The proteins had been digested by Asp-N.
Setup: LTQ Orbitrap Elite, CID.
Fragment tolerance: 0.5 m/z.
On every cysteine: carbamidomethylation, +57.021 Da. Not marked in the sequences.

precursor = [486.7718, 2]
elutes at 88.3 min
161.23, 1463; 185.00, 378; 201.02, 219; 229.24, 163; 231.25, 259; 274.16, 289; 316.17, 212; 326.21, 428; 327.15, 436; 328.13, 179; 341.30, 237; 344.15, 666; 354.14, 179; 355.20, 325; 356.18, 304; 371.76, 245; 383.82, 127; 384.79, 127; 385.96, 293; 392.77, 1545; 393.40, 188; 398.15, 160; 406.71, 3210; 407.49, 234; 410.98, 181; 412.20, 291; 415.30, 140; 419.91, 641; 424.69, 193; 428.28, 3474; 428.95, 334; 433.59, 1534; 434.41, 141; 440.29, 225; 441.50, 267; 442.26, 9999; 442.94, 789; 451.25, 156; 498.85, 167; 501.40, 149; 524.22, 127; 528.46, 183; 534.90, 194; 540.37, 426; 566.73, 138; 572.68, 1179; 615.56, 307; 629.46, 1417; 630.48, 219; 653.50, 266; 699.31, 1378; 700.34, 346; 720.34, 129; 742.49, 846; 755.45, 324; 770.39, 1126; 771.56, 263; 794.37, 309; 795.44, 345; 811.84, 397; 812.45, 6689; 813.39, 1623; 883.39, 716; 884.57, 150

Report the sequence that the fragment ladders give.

Precursor neutral mass is 971.529 Da (m/z 486.7718, charge state 2+).

In the y series, reading runs from the C-terminus and begins at water plus a proton (19.018):
y2 161.23: +142.21 = possibly A + A
y3 274.16: +112.93 = L/I
y? 629.46: +355.30 = a gap that this step does not resolve
y? 742.49: +113.03 = L/I
Difference between MH+ and the last y ion: 230.05 = maybe D + D, or E + T, or M + V; order not shown

b series, reading in from the N-terminus, initial value a proton (1.007):
b2 231.25: +230.24 = maybe D + D, or E + T, or M + V; order not shown
b3 344.15: +112.90 = L/I
b? 699.31: +355.16 = a gap that this step does not resolve
b? 812.45: +113.14 = L/I
b? 883.39: +70.94 = A
Final b -> MH+ less water: 71.14 = A

Together the steps give [gap 230.24]L[gap 355.16]LAA, with each open stretch written as its mass. L stands for leucine or isoleucine, which have the same mass.

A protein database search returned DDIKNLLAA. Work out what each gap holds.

The gap of 230.24 is DD, calculated 230.054.
The gap of 355.16 is KNL, calculated 355.222.
The whole peptide comes to 971.529 Da, against 971.529 measured.

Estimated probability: 0.99
Annotated peaks: {"y2+": 161.23, "b2+": 231.25, "y3+": 274.16, "a3+": 316.17, "b3-H2O+": 326.21, "b3+": 344.15, "y7++": 371.76, "b7++": 406.71, "b8++": 442.26, "y6+": 629.46, "y6+ isotope": 630.48, "b6+": 699.31, "b6+ isotope": 700.34, "y7+": 742.49, "b7-H2O+": 794.37, "b7-NH3+": 795.44, "b7+": 812.45, "b7+ isotope": 813.39, "b8+": 883.39, "b8+ isotope": 884.57}